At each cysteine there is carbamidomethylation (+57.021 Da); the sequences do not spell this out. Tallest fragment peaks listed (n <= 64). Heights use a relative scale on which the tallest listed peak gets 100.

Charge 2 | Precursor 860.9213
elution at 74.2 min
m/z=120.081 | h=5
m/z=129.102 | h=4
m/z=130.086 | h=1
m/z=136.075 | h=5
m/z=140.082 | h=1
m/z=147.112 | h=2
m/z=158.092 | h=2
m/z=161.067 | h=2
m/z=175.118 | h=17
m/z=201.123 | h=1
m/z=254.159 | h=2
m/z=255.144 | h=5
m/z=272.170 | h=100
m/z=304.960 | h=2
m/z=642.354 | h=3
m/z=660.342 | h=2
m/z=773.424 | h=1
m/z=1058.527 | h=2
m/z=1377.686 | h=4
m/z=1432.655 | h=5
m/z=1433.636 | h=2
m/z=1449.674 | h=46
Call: RGGPPFAFVEFEDPR
Confidence in the match: tentative, 60%
Could also be: -
Fragment assignments: 120.081 (Imm-F), 158.092 (y_1-17), 175.118 (y_1), 254.159 (y_2-18), 255.144 (y_2-17), 272.170 (y_2), 1058.527 (b_10), 1432.655 (b_13-17), 1449.674 (b_13)

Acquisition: The sample derives from Mus musculus. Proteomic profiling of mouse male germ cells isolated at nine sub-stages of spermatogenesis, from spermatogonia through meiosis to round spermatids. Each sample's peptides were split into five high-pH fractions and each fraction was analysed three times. Digestion: trypsin. Recorded with HCD fragmentation (instrument: Q Exactive HF).